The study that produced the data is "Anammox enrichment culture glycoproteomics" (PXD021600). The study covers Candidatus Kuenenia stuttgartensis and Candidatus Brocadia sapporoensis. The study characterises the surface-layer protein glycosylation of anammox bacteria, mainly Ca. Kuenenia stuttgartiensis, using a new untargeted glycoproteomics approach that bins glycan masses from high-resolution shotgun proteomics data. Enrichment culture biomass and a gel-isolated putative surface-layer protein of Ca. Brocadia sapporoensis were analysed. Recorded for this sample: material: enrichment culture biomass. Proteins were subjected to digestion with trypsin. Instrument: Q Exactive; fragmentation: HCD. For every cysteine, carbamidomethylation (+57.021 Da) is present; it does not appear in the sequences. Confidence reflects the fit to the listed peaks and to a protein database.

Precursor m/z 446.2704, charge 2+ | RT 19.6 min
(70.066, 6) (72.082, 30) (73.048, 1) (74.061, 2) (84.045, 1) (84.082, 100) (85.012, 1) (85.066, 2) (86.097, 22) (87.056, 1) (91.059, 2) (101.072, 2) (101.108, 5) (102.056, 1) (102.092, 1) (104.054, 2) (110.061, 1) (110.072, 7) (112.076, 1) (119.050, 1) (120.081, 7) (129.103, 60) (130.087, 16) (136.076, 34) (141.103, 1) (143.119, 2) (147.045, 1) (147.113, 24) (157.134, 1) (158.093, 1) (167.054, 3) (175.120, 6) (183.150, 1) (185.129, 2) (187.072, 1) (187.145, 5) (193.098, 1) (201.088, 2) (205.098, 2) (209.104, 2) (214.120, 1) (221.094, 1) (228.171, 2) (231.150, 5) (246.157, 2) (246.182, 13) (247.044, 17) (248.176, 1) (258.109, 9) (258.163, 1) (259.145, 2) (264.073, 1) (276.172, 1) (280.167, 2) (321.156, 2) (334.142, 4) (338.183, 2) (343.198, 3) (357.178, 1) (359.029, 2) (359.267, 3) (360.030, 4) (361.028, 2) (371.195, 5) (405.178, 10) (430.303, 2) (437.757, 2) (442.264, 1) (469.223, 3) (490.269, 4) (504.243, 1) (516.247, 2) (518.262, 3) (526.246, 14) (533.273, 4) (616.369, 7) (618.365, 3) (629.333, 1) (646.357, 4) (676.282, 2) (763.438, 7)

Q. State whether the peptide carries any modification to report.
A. No, none.

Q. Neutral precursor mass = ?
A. A neutral mass of 890.526 Da follows from (m/z − 1.00728) × 2.

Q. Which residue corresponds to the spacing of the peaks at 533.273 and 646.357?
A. The gap amounts to 113.084; the matching residue is leucine or isoleucine (L/I) at residue mass 113.084.

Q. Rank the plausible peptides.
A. {"KFGEAIVK": 0.99}

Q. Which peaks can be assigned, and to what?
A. 72.08 [imm V], 84.05 [imm E-H2O], 84.08 [imm K-NH3], 86.10 [imm L/I], 101.11 [a1], 102.06 [imm E], 120.08 [imm F], 129.10 [y1-H2O], 130.09 [y1-NH3], 147.11 [y1], 228.17 [y2-H2O], 246.18 [y2], 248.18 [a2], 258.11 [int(GEA)], 258.16 [b2-H2O], 259.15 [b2-NH3], 276.17 [b2], 334.14 [int(FGE)], 359.27 [y3], 371.20 [int(GEAI)], 405.18 [int(FGEA)], 430.30 [y4], 437.76 [prec-NH3^2], 516.25 [b5-NH3], 533.27 [b5], 616.37 [y6], 618.37 [a6], 629.33 [b6-NH3], 646.36 [b6], 763.44 [y7]